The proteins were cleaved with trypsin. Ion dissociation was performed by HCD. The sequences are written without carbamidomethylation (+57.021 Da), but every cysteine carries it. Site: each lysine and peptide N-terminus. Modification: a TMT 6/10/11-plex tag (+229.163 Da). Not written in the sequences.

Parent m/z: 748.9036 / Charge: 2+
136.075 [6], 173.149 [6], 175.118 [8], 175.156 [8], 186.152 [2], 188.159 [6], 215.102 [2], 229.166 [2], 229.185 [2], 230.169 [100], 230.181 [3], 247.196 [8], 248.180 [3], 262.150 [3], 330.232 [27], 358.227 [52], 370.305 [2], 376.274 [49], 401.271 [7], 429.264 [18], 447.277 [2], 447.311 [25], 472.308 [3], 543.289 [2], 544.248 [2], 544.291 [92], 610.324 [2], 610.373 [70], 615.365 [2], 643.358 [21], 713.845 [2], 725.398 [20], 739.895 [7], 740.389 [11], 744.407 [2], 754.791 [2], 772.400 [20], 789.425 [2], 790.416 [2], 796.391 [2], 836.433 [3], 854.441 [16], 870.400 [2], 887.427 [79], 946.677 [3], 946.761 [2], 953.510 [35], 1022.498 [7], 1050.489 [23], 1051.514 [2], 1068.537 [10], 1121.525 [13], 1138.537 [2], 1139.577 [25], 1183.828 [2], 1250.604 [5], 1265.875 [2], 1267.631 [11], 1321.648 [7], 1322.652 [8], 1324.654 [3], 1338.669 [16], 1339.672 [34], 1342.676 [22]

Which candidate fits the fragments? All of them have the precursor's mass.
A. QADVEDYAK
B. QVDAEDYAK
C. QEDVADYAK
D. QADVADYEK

The peptide is QADVEDYAK (A).

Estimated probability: 99%
Labelled peaks:
imm. Y	136.075
internal-DV	215.102
intact tag	230.169
a(1)	330.232
b(1)	358.227
y(1)	376.274
a(2)	401.271
b(2)	429.264
y(2)	447.311
b(3)	544.291
y(3)	610.373
a(4)	615.365
b(4)	643.358
y(4)	725.398
prec-H2O²⁺	739.895
prec-NH3²⁺	740.389
a(5)	744.407
b(5)	772.400
y(5)-H2O	836.433
y(5)	854.441
b(6)-NH3	870.400
b(6)	887.427
y(6)	953.510
a(7)	1022.498
b(7)	1050.489
y(7)-NH3	1051.514
y(7)	1068.537
b(8)	1121.525
y(8)	1139.577